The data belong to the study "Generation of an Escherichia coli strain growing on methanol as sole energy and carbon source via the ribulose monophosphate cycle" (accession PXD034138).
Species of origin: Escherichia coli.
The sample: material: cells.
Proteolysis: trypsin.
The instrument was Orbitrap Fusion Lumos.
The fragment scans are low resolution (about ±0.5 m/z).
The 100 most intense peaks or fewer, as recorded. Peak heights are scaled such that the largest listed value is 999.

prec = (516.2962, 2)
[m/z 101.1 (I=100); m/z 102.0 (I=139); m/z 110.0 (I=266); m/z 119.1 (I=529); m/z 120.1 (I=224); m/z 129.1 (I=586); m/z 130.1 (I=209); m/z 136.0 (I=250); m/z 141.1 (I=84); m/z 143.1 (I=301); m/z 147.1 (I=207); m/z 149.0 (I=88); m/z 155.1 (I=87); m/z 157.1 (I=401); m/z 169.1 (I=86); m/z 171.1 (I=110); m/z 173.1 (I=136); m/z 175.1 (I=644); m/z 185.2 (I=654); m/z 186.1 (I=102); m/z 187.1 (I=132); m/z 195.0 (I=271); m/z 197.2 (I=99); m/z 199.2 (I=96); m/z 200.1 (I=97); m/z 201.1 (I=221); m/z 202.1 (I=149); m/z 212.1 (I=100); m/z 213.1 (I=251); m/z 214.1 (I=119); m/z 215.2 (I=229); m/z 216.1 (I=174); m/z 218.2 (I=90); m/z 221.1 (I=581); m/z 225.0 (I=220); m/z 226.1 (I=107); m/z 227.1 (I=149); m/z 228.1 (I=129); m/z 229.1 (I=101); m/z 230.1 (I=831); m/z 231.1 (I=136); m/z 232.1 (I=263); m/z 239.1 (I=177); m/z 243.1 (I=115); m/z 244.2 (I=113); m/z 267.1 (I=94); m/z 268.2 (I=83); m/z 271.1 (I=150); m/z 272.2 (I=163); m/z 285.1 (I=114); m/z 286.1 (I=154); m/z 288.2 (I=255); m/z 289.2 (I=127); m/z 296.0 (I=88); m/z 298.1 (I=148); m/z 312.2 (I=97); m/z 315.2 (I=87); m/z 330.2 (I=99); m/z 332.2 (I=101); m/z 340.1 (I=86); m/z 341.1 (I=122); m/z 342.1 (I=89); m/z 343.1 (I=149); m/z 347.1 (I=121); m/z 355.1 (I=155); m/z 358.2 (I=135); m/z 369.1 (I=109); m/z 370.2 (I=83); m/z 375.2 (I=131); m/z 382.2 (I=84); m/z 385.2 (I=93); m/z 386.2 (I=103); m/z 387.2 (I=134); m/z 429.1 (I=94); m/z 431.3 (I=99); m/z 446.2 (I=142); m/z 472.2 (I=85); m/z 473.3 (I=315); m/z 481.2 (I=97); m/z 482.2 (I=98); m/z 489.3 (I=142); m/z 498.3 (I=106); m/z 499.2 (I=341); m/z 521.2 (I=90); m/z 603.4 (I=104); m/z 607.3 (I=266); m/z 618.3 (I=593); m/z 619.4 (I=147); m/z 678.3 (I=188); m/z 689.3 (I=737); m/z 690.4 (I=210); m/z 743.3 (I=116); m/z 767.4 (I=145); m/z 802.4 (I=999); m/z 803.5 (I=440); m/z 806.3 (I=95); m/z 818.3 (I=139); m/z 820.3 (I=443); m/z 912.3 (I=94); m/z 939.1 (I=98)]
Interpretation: TQLATAASLR (99%)
Mods: none
Molecular formula: C43H78N14O15
Bond coverage: 7 of 9
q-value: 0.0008
Protein match: Putative oxidoreductase YceM (yceM, P75931)
Observed mass: 1030.578 Da
Fragment annotation:
y1-H2O: 157.1
y1: 175.1
b2-H2O: 212.1
b2-NH3: 213.1
b2: 230.1
y2-NH3: 271.1
y2: 288.2
a3: 315.2
b3: 343.1
y3: 375.2
a4: 386.2
y4: 446.2
y6: 618.3
y6 isotope: 619.4
y7: 689.3
y7 isotope: 690.4
y8: 802.4
y8 isotope: 803.5